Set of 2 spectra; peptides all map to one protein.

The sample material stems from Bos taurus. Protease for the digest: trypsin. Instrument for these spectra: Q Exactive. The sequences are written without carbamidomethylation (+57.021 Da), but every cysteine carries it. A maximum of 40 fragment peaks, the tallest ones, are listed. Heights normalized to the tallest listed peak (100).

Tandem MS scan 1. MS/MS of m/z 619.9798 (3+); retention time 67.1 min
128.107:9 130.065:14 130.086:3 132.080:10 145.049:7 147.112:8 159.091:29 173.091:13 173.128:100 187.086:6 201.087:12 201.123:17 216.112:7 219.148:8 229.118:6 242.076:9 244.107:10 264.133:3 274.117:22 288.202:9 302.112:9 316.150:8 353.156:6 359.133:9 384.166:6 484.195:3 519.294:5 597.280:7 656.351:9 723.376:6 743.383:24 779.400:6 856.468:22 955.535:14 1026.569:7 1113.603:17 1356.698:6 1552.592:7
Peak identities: y1-NH3 130.086; y1 147.112; imm W 159.091; a2 173.128; b2 201.123; internal WG-CO 216.112; internal ID 229.118; internal WG 244.107; internal WS 274.117; internal DW 302.112; b3 316.150; internal SHQ 353.156; internal DWG 359.133; internal SHQM 484.195; y4 519.294; y5 656.351; y6 743.383; y7 856.468; y8 955.535; y9 1026.569; y10 1113.603; y12 1356.698
Sequences that fit:
- SIDWGWSAVISHQMLK (confidence 99%)

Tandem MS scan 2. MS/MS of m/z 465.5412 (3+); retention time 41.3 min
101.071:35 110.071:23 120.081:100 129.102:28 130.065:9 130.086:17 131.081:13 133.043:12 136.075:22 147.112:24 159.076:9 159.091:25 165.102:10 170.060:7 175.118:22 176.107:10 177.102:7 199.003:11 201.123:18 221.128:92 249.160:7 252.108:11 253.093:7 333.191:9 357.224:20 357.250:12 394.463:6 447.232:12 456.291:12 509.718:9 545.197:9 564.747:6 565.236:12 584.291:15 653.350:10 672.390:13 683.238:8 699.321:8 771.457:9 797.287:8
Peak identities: imm Q 101.071; imm H 110.071; imm F 120.081; y1-H2O 129.102; y1-NH3 130.086; y1 147.112; imm W 159.091; a2 221.128; internal HN 252.108; internal DH 253.093; y2 333.191; y3 447.232; y8 2+ 509.718; y9-H2O 2+ 564.747; y9-NH3 2+ 565.236; y4 584.291; y5 699.321
Sequences that fit:
- TFQGDFDHNWK (confidence 99%)

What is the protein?
Meprin A subunit (MEP1A, F1MSW0).

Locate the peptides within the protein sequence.
TFQGDFDHNWK (379-389), SIDWGWSAVISHQMLK (565-580).

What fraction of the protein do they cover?
Residues covered: 27; residues in the protein: 749; coverage: 4%.